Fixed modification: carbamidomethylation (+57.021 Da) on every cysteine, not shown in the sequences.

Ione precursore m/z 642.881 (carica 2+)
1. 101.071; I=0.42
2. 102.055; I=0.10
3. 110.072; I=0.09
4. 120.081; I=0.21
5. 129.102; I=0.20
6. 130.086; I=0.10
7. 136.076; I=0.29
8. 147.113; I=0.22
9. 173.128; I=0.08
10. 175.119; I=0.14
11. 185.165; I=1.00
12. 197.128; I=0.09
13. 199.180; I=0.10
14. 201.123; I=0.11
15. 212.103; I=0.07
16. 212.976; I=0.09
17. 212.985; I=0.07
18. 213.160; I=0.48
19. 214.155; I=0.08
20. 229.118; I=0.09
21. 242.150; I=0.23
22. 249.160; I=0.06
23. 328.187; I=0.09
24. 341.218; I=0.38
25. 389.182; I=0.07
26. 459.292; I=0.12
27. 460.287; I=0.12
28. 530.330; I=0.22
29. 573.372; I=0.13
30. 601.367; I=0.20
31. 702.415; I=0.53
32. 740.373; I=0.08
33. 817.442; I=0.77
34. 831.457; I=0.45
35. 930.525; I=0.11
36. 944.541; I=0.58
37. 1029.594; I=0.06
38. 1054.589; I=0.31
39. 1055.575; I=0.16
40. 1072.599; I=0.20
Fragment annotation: 147.113 [y1 +K]; 459.292 [y5]; 530.330 [y6 +A]; 601.367 [y7 +A]; 702.415 [y8 +T]; 831.457 [y9 +E]; 944.541 [y10 +L]; 1072.599 [y11 +Q]; 213.160 [b2 +VL]; 341.218 [b3 +Q]; 129.102 [y1-H2O]; 130.086 [y1-NH3]; 1054.589 [y11-H2O]; 1055.575 [y11-NH3]; 185.165 [a2]; 214.155 [internal-LQ-CO]; 242.150 [internal-LQ]; 101.071 [Imm-Q]; 102.055 [Imm-E]
Best match: VLQLETAAGAAIK
P(correct): 0.99
Mods: none
Chemical formula: C57H101N15O18
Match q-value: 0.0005
Measured neutral mass: 1283.747 Da
Residues the ladder does not order: V1-L2, G9-I12

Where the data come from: Origin (species): Nicotiana benthamiana. Conditions of this sample: material: leaf; extract: streptavidin-enriched biotinylated proteins; treatment: biotin labelling; method: Q Exactive HF, top7; pooled peak list. Digested with trypsin. Fragment m/z values are singly charged equivalents where a charge could be assigned, and as recorded otherwise.